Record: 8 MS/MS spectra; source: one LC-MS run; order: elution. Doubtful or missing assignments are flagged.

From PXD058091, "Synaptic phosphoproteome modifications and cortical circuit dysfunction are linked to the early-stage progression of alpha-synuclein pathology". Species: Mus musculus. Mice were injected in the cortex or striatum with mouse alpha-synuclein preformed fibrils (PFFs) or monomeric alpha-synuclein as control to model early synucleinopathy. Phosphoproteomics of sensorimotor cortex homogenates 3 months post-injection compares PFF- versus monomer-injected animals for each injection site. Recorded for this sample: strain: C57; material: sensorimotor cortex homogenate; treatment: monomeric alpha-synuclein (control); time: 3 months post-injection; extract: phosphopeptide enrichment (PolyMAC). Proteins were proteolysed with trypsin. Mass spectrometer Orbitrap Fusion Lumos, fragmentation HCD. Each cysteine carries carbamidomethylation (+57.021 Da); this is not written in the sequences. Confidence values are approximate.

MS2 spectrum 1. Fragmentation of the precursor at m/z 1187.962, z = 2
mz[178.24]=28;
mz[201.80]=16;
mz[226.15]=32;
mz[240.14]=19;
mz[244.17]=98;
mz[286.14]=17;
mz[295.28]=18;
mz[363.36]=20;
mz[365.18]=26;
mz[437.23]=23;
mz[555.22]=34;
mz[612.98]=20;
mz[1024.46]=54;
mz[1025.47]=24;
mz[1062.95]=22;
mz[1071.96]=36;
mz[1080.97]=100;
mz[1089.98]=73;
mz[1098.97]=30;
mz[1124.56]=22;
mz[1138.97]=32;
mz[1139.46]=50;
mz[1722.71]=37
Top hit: WLHSGRGDDAS[Phospho]EEGQNGSS[Phospho]PK isolated at M+1 0.30; WLHSGRGDDAS[Phospho]EEGQN[Deamidated]GS[Phospho]SPK 0.15; WLHSGRGDDASEEGQNGS[Phospho]S[Phospho]PK isolated at M+1 0.10; other 0.45
Annotated peaks, taking the likeliest candidate: 244.17 y_2 | 555.22 y_5 | 437.23 b_3 | 1024.46 b_9 | 226.15 y_2-H2O

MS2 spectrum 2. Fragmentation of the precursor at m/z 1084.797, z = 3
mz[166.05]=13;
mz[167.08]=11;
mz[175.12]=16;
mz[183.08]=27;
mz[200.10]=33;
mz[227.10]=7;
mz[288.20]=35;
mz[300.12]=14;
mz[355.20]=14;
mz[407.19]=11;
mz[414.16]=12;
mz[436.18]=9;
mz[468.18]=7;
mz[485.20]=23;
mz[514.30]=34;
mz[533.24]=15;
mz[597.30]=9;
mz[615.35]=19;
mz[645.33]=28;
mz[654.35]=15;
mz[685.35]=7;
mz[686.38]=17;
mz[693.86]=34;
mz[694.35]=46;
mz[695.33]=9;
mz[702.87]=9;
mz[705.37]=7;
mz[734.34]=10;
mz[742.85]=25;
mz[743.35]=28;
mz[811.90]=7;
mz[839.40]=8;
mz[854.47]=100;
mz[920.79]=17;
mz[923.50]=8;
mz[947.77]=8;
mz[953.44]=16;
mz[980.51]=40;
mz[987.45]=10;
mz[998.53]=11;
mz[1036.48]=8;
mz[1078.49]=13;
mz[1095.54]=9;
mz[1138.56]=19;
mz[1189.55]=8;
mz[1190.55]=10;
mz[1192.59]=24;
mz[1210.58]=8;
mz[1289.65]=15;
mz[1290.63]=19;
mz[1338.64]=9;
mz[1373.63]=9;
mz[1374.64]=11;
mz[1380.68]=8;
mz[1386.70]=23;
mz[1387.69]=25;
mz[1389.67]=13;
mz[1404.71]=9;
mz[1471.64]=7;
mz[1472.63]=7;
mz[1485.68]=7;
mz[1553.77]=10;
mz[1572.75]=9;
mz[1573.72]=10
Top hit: AQPSDNAPEKGNKS[Phospho]PS[Phospho]PPPDGS[Phospho]PAATPEIR 0.75; AQPS[Phospho]DNAPEKGNKSPS[Phospho]PPPDGS[Phospho]PAATPEIR 0.05; AQPS[Phospho]DNAPEKGNKS[Phospho]PSPPPDGS[Phospho]PAATPEIR 0.05
The fragments leave the site open.
From protein: Myc box-dependent-interacting protein 1 (Bin1, O08539)
Annotated peaks, taking the likeliest candidate: 175.12 y_1 | 288.20 y_2 | 514.30 y_4 | 615.35 y_5 | 686.38 y_6 | 854.47 y_8 | 1078.49 y_10 | 742.85 y_14^2 | 200.10 b_2 | 923.50 y_9-H3PO4 | 980.51 y_10-H3PO4 | 1095.54 y_11-H3PO4 | 1192.59 y_12-H3PO4 | 1289.65 y_13-H3PO4 | 645.33 y_13-H3PO4^2 | 1386.70 y_14-H3PO4 | 693.86 y_14-H3PO4^2 | 183.08 b_2-NH3 | 227.10 PE internal | 300.12 PSD internal | 355.20 PEK internal | 407.19 PPPD internal | 414.16 PSDN internal | 485.20 PSDNA internal | 743.35 y_14^2 isotope | 1387.69 y_14-H3PO4 isotope

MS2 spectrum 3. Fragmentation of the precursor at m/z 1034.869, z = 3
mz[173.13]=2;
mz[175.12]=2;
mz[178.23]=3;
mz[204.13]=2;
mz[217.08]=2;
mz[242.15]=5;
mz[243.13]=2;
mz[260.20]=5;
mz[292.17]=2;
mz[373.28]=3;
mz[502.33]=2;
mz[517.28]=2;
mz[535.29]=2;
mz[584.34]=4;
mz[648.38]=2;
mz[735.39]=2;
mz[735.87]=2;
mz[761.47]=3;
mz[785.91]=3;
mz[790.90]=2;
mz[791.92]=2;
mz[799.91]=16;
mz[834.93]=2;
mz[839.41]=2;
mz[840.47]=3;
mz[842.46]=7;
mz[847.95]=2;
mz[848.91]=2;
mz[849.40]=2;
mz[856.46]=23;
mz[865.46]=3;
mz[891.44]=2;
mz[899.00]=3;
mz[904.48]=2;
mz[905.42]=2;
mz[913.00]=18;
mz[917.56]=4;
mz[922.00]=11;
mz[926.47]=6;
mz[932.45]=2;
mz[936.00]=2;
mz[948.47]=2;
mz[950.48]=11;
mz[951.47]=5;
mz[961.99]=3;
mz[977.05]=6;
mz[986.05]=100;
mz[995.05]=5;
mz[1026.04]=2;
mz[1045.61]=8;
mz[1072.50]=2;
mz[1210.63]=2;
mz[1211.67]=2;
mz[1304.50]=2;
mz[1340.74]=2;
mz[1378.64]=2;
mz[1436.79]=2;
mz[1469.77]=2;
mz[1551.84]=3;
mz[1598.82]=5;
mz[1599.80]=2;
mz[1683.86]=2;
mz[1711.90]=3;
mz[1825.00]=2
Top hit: NITVLFLHCNKLETLPEEMGDMQKLK isolated at M+1 0.40; other 0.60
Annotated peaks: 260.20 y_2 | 950.48 y_8 | 1340.74 b_11 | 791.92 b_13^2 | 1683.86 b_14 | 842.46 b_14^2 | 899.00 b_15^2 | 1436.79 b_12-NH3

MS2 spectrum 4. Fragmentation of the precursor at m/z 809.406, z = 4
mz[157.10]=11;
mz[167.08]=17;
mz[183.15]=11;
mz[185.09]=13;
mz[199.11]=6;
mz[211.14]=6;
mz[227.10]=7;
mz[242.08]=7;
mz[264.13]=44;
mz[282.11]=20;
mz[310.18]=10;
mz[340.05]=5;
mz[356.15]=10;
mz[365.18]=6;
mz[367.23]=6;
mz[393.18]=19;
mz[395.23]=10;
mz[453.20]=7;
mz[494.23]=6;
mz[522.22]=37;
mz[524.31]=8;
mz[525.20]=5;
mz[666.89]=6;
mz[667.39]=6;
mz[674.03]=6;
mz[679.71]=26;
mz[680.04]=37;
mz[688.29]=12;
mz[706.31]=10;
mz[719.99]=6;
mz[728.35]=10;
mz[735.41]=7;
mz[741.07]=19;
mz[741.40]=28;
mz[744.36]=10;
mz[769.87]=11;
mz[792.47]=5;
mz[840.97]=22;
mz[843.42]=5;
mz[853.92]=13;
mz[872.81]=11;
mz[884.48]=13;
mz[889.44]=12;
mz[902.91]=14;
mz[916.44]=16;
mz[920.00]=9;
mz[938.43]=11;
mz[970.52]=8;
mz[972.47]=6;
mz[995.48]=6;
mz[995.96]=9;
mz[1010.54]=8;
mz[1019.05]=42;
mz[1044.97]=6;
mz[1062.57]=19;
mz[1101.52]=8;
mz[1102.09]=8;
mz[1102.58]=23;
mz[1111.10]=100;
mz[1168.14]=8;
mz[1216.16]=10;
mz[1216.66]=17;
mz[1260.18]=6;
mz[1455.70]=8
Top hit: S[Phospho]PPEEPSPLPSPTASPNHTLAPASPAPVRPR 0.80; SPPEEPS[Phospho]PLPSPTASPNHTLAPASPAPVRPR 0.20
The fragments leave the site open.
Annotated peaks, taking the likeliest candidate: 524.31 y_10^2 | 666.89 y_13^2 | 840.97 y_16^2 | 884.48 y_17^2 | 920.00 y_18^2 | 970.52 y_19^2 | 1019.05 y_20^2 | 679.71 y_20^3 | 1062.57 y_21^2 | 1111.10 y_22^2 | 741.07 y_22^3 | 1216.16 y_24^2 | 1010.54 y_20-NH3^2 | 1102.09 y_22-H2O^2 | 1102.58 y_22-NH3^2 | 167.08 b_2-H3PO4 | 264.13 b_3-H3PO4 | 393.18 b_4-H3PO4 | 522.22 b_5-H3PO4 | 706.31 b_7-H3PO4 | 916.44 b_9-H3PO4 | 157.10 PS-CO internal | 183.15 PL-CO internal | 185.09 PS internal | 199.11 PT internal | 211.14 PL internal | 227.10 PE internal | 356.15 PEE internal | 395.23 PSPL internal | 453.20 PPEE internal | 667.39 y_13^2 isotope | 680.04 y_20^3 isotope | 741.40 y_22^3 isotope | 1216.66 y_24^2 isotope

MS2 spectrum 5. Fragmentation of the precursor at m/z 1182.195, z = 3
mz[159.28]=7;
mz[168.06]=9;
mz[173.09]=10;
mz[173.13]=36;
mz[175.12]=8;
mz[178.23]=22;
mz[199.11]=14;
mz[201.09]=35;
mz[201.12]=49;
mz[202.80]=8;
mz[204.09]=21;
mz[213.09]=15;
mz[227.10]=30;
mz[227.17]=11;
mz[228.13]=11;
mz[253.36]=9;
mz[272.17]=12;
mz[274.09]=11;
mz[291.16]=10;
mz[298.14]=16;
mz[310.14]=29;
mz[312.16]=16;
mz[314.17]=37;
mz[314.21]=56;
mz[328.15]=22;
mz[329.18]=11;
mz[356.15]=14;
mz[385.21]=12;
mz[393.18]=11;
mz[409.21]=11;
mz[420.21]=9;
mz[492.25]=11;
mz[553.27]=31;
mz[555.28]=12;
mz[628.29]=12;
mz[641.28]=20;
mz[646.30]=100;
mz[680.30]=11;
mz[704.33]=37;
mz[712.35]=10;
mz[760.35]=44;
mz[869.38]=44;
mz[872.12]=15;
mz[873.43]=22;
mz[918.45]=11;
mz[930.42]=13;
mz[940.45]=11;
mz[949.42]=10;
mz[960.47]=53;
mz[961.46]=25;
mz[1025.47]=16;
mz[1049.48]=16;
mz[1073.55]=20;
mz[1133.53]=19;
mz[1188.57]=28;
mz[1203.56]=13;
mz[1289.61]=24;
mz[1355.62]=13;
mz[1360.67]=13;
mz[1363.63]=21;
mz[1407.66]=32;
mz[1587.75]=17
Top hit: AELAPETTET[Phospho]PVET[Phospho]PETVQATDLSLNPEEGSK isolated at M+1 0.30; AELAPETTET[Phospho]PVETPET[Phospho]VQATDLSLNPEEGSK isolated at M+1 0.25; AELAPETTETPVET[Phospho]PET[Phospho]VQATDLSLNPEEGSK isolated at M+1 0.20; AELAPETT[Phospho]ETPVET[Phospho]PETVQATDLSLNPEEGSK isolated at M+1 0.05; other 0.20
The fragments leave the site open.
Annotated peaks, taking the likeliest candidate: 291.16 y_3 | 420.21 y_4 | 646.30 y_6 | 760.35 y_7 | 873.43 y_8 | 1073.55 y_10 | 1188.57 y_11 | 1289.61 y_12 | 201.09 b_2 | 314.17 b_3 | 385.21 b_4 | 712.35 b_7 | 1025.47 b_10-H3PO4 | 173.09 a_2 | 298.14 APE internal | 310.14 PET-H2O internal | 314.21 LSL internal | 328.15 PET internal | 329.18 TVQ internal | 356.15 PEE internal | 555.28 PETVQ internal

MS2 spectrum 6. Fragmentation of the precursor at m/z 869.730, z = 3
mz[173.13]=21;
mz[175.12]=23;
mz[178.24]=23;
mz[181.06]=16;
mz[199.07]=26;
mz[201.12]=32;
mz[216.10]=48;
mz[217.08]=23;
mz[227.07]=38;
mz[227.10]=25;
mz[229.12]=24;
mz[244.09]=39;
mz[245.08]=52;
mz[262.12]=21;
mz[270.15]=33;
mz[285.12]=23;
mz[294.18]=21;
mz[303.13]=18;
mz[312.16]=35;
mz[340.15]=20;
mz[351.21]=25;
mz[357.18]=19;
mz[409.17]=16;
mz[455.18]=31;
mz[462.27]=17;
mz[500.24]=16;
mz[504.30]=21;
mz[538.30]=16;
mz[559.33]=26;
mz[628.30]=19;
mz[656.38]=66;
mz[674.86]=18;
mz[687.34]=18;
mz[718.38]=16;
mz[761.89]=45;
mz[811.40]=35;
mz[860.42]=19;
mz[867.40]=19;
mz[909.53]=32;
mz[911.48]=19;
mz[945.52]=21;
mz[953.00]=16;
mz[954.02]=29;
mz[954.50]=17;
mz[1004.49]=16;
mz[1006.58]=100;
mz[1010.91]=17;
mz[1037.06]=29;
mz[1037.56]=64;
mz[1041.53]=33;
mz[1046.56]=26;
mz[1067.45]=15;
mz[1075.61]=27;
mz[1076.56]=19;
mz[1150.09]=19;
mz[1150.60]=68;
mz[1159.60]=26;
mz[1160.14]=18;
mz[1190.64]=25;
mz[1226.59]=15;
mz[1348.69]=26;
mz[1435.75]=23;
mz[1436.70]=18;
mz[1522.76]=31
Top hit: EDIDQSSLVSSSADS[Phospho]PPRPPPAFK 0.90
From protein: Reticulon-4 (Rtn4, Q99P72)
Annotated peaks: 294.18 y_2 | 462.27 y_4 | 559.33 y_5 | 656.38 y_6 | 909.53 y_8 | 1006.58 y_9 | 860.42 y_16^2 | 245.08 b_2 | 1075.61 y_10-H3PO4 | 538.30 y_10-H3PO4^2 | 1190.64 y_11-H3PO4 | 1348.69 y_13-H3PO4 | 674.86 y_13-H3PO4^2 | 1435.75 y_14-H3PO4 | 718.38 y_14-H3PO4^2 | 1522.76 y_15-H3PO4 | 761.89 y_15-H3PO4^2 | 911.48 y_18-H3PO4^2 | 227.07 b_2-H2O | 340.15 b_3-H2O | 455.18 b_4-H2O | 217.08 a_2 | 285.12 QSS-H2O internal | 303.13 QSS internal | 351.21 PPR internal | 357.18 IDQ internal

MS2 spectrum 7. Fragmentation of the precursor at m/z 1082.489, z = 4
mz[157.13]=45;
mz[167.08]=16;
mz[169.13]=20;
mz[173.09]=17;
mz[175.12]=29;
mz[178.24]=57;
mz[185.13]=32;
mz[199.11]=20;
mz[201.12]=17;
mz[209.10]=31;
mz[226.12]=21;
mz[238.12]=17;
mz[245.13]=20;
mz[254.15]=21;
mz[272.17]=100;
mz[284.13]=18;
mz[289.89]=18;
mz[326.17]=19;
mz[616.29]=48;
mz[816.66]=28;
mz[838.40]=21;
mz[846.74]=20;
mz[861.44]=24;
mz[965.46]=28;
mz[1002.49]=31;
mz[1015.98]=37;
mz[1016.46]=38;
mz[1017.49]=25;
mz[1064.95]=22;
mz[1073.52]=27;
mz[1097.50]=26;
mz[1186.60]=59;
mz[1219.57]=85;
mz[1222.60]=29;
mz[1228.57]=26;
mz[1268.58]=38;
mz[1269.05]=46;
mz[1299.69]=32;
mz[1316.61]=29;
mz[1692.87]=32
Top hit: AIYDIERPDLITYEPFYTSGYEDKQERQS[Phospho]LGES[Phospho]PR isolated at M+1 0.30; AIYDIERPDLITYEPFYTS[Phospho]GYEDKQERQSLGES[Phospho]PR isolated at M+1 0.20; AIYDIERPDLITYEPFYT[Phospho]SGYEDKQERQSLGES[Phospho]PR isolated at M+1 0.10; AIYDIERPDLITYEPFYTSGY[Phospho]EDKQERQSLGES[Phospho]PR isolated at M+1 0.10; other 0.30
The fragments leave the site open.
Annotated peaks, taking the likeliest candidate: 175.12 y_1 | 272.17 y_2 | 185.13 b_2 | 861.44 b_7 | 1073.52 b_9 | 1186.60 b_10 | 1299.69 b_11 | 1692.87 b_14 | 1064.95 y_18-H3PO4^2 | 1268.58 y_21-H3PO4^2 | 838.40 b_14-NH3^2 | 157.13 a_2

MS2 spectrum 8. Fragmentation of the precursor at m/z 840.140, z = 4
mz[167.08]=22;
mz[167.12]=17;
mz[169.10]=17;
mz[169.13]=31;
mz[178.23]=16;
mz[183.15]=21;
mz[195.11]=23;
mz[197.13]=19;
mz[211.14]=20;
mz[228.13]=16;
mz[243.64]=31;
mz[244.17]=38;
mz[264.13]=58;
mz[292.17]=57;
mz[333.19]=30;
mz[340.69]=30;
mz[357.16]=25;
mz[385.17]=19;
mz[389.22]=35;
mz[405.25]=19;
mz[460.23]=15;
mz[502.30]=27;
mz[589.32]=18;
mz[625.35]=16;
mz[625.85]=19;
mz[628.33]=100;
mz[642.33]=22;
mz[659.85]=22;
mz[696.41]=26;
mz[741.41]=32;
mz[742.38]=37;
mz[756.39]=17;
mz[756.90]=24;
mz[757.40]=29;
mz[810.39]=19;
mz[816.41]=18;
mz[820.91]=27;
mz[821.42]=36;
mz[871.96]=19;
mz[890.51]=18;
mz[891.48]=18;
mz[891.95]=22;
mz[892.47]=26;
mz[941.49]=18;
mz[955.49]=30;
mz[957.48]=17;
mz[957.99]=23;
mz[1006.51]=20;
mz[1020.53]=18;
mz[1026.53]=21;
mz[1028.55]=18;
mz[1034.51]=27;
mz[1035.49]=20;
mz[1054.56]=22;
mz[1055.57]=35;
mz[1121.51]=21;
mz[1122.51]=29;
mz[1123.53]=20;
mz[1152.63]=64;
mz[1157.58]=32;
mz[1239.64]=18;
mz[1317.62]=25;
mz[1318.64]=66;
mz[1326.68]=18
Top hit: not identified